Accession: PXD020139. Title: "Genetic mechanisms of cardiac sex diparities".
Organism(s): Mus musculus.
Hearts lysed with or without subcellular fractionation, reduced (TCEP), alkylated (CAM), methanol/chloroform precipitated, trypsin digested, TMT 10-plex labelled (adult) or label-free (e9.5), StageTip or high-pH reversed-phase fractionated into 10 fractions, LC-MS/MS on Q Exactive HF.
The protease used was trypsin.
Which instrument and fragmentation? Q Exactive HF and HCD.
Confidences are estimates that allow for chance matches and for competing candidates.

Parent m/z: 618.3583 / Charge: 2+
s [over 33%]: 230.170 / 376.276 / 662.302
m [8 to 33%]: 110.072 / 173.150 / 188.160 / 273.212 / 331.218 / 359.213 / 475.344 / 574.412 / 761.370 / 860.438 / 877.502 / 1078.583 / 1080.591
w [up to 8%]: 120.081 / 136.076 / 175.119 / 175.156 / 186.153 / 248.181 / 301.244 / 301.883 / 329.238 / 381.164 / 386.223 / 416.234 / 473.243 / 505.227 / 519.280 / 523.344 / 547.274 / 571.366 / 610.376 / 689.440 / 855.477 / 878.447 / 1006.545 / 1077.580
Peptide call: (+229.16)-EGMDVVK(+229.16), probability 99%
Modifications: a TMT 6/10/11-plex tag on the N-terminus and a TMT 6/10/11-plex tag on K7; Calculated monoisotopic mass: 1234.6997 Da; Mass error: +1.9 ppm; Cleavages seen: 6 of 6; Neutral mass: 1234.702 Da
Peak annotations:
376.276: y_1
475.344: y_2
574.412: y_3
689.440: y_4
877.502: y_6
359.213: b_1
416.234: b_2
547.274: b_3
662.302: b_4
761.370: b_5
860.438: b_6
331.218: a_1
519.280: a_3
230.170: cleaved tag